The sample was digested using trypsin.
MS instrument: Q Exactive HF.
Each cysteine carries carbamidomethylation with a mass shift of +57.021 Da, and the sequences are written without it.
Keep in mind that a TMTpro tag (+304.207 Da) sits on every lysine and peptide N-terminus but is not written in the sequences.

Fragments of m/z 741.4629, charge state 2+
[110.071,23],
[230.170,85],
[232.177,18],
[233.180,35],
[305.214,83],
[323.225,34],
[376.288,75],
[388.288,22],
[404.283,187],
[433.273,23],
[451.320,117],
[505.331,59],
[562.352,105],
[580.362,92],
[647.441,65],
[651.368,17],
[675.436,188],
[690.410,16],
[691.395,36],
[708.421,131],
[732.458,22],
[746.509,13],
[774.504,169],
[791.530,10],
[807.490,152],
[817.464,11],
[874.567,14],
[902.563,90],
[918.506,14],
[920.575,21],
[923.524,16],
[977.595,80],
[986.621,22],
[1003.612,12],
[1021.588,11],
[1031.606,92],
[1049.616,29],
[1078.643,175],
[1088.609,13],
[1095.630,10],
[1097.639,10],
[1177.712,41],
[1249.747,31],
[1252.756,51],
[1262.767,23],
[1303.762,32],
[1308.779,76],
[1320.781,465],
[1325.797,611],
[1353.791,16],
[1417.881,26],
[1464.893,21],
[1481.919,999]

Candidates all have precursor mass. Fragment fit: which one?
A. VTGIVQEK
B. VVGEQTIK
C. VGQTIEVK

VTGIVQEK, candidate A. Matched b and y ions by option: 14 for A, 6 for B and 5 for C.

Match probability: 0.99
Fragment assignments: cleaved tag = 305.214 | a1 = 376.288 | b1 = 404.283 | y1 = 451.320 | b2 = 505.331 | b3 = 562.352 | y2 = 580.362 | a4 = 647.441 | b4 = 675.436 | y3-H2O = 690.410 | y3-NH3 = 691.395 | y3 = 708.421 | precursor-H2O^2 = 732.458 | a5 = 746.509 | b5 = 774.504 | y4 = 807.490 | a6 = 874.567 | b6 = 902.563 | y5 = 920.575 | y6 = 977.595 | a7 = 1003.612 | b7 = 1031.606 | y7 = 1078.643 | precursor = 1481.919